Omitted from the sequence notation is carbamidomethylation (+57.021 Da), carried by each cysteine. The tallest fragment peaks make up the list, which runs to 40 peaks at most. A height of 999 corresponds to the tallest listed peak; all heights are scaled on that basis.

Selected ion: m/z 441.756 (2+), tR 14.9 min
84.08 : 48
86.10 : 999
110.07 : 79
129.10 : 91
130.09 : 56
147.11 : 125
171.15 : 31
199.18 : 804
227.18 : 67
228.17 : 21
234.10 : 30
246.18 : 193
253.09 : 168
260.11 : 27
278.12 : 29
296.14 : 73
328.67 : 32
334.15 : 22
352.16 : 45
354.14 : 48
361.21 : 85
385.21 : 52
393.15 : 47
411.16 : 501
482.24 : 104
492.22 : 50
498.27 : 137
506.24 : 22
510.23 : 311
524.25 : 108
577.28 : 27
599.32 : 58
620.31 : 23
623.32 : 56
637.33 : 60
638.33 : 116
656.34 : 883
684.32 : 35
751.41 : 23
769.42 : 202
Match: LIGTHDVK (99%)
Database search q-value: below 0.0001
Species: Pisum sativum
Stretches of unproven order: none
Ion assignments:
84.08: imm. K-NH3
86.10: imm. L/I
110.07: imm. H
129.10: y1-H2O
130.09: y1-NH3
147.11: y1
199.18: a2
227.18: b2
228.17: y2-H2O
246.18: y2
253.09: int HD
278.12: int GTH-H2O
296.14: int GTH
328.67: y6^2+
352.16: int HDV
354.14: int THD
361.21: y3
385.21: y7^2+
411.16: int GTHD
498.27: y4
599.32: y5
637.33: b6
638.33: y6-H2O
656.34: y6
751.41: y7-H2O
769.42: y7

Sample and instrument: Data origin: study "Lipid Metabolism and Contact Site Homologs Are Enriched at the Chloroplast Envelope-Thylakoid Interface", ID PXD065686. Biological source: Lathyrus oleraceus. Experimental condition: material: chloroplast membrane fraction; extract: sucrose gradient membrane fraction, in-gel tryptic digest. The digest was prepared with trypsin. Acquired on Orbitrap Eclipse.